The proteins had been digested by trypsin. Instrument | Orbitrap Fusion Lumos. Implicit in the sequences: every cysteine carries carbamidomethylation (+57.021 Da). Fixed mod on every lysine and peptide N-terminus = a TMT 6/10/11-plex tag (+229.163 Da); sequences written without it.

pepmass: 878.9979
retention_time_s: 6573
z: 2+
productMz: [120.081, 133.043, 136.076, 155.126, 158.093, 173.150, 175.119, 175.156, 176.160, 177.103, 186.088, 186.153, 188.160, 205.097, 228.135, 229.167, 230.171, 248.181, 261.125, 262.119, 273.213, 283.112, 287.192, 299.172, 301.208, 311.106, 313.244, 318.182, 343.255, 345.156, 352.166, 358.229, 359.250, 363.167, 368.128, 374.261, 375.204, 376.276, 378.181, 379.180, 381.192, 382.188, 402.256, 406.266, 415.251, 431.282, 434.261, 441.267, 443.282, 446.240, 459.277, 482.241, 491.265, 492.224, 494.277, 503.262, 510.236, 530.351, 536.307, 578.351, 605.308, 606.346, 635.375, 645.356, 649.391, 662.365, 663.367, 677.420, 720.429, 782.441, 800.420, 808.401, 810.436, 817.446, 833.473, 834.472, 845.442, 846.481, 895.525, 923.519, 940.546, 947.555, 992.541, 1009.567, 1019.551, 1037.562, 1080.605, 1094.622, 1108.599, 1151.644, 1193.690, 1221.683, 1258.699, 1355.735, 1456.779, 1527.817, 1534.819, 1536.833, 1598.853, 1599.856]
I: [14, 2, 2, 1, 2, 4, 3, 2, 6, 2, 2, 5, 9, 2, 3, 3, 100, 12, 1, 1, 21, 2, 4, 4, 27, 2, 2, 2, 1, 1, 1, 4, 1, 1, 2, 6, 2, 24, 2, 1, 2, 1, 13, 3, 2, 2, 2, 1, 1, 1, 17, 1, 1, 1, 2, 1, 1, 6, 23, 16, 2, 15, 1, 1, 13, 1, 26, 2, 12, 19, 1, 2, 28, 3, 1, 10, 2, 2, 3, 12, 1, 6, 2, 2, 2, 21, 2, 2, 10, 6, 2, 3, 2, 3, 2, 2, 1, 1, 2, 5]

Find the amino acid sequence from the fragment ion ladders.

For precursor m/z 878.9979 and charge 2+: neutral mass 1755.981 Da.

y series | from C-terminus | start H2O + H+ (19.018):
y1 376.276: +357.258 = K(+229.16)
y2 536.307: +160.031 = C(+57.02)
y3 649.391: +113.084 = L/I
y4 720.429: +71.038 = A
y5 834.472: +114.043 = N
y6 947.555: +113.083 = L/I
y7 1094.622: +147.067 = F
y8 1151.644: +57.022 = G
y10 1355.735: +204.091 = perhaps F + G (order unknown)
y11 1456.779: +101.044 = T
Interval from the last y ion to the full peptide (MH+): 300.21 = A with the terminal +229.16

b series read N-terminus first; origin at a proton (1.007):
b1 301.208: +300.201 = A with the terminal +229.16
b2 402.256: +101.048 = T
b3 459.277: +57.021 = G
b4 606.346: +147.069 = F
b5 663.367: +57.021 = G
b6 810.436: +147.069 = F
b7 923.519: +113.083 = L/I
b8 1037.562: +114.043 = N
b9 1108.599: +71.037 = A
b10 1221.683: +113.084 = L/I
Interval from the last b ion to the full peptide (MH+ less H2O): 517.29 = perhaps C(+57.02) + K(+229.16) (order unknown)

ATGFGFLNALCK matches; calculated mass 1755.975 Da. These steps cannot tell L from I.

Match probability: 99%
Fragment matches:
120.081 → Imm-F
133.043 → Imm-C(cam)
158.093 → NA-CO internal
177.103 → GF-CO internal
186.088 → NA internal
205.097 → GF internal
228.135 → LN internal
230.171 → intact tag
262.119 → GFG internal
273.213 → a1
299.172 → LNA internal
301.208 → b1
318.182 → GFL internal
352.166 → FGF internal
359.250 → y1-NH3
363.167 → TGFG internal
374.261 → a2
375.204 → FLN internal
376.276 → y1
402.256 → b2
431.282 → a3
441.267 → b3-H2O
446.240 → FLNA internal
459.277 → b3
536.307 → y2
578.351 → a4
606.346 → b4
635.375 → a5
645.356 → b5-H2O
649.391 → y3
663.367 → b5
720.429 → y4
782.441 → a6
810.436 → b6
817.446 → y5-NH3
834.472 → y5
895.525 → a7
923.519 → b7
947.555 → y6
1009.567 → a8
1019.551 → b8-H2O
1037.562 → b8
1080.605 → a9
1094.622 → y7
1108.599 → b9
1151.644 → y8
1193.690 → a10
1221.683 → b10
1355.735 → y10
1456.779 → y11